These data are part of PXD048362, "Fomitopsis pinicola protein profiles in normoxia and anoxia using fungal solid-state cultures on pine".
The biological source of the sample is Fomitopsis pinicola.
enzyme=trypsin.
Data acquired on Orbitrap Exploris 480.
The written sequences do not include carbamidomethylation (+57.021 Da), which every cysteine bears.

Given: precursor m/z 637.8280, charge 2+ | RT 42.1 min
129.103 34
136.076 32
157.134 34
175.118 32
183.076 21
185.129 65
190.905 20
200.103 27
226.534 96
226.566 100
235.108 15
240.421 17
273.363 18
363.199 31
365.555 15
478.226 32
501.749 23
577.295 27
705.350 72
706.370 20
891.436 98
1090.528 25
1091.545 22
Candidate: LAAQWQVDTSR, probability 99%
Chemical formula: C55H87N17O18 | Monoisotopic mass: 1273.6415 Da | Bond coverage: 7 of 10 | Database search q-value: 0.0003 | Precursor neutral mass: 1273.641 Da
Labelled peaks:
| m/z | ion |
|---|---|
| 175.12 | y1 |
| 363.20 | y3 |
| 478.23 | y4 |
| 577.30 | y5 |
| 705.35 | y6 |
| 891.44 | y7 |
| 1090.53 | y9 |
| 185.13 | b2 |
| 157.13 | a2 |
| 200.10 | int(AQ) |